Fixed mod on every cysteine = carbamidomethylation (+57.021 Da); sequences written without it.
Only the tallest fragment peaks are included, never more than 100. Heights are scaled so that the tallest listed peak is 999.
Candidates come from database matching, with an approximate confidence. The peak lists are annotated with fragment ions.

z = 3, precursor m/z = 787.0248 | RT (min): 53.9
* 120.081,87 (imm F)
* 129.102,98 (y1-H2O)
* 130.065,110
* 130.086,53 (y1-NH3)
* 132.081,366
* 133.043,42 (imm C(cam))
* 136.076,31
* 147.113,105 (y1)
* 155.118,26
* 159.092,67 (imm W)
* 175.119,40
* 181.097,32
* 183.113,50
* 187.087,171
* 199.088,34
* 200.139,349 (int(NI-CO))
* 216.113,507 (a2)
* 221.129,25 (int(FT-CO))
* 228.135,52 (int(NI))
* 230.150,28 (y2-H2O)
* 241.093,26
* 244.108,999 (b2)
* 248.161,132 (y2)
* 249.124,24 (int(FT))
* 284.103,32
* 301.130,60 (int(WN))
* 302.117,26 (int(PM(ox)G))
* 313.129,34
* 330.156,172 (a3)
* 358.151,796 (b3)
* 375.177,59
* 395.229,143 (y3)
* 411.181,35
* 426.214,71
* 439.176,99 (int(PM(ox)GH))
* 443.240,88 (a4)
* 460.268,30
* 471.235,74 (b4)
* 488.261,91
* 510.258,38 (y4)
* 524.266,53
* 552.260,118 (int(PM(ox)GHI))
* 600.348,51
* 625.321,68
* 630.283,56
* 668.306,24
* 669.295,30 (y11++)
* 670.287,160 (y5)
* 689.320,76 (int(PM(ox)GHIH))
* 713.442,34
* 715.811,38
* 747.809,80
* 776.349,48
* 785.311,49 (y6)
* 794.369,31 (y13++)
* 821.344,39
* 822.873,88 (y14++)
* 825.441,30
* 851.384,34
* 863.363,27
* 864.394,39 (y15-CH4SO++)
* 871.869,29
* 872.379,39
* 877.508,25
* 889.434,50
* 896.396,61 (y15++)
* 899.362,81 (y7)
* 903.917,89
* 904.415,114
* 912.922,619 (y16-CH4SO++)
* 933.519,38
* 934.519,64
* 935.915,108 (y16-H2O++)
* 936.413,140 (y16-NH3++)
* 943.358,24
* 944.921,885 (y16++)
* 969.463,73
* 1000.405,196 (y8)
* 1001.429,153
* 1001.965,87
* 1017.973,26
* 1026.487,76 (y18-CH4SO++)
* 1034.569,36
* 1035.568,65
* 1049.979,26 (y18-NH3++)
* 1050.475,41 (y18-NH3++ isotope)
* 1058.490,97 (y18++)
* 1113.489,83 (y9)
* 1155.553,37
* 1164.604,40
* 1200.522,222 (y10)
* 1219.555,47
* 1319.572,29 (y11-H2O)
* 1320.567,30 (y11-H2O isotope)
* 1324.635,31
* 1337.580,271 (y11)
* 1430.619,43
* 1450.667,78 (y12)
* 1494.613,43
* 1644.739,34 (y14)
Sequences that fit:
1. GWNIPM(ox)GHIHSITNDCDFTK: firm, 99%
Modified residues: oxidation on M6 | Theoretical neutral mass: 2358.0521 Da | Precursor mass error: +0.2 ppm | Intensity explained: 72% | Backbone bonds with an ion: 18 of 19 | Measured neutral mass: 2358.053 Da | Order not shown by the fragments: G1-W2

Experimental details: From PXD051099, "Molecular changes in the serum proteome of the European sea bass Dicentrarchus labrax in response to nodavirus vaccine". Organism of origin: Dicentrarchus labrax. Serum proteins run briefly into SDS-PAGE, excised as a single band, trypsin digested; peptides separated by reverse-phase nanoLC (Vanquish Neo) and analysed label-free on an Orbitrap Exploris 480. Sample details: material: blood serum. For digestion, trypsin was used. Spectra were acquired on Orbitrap Exploris 480.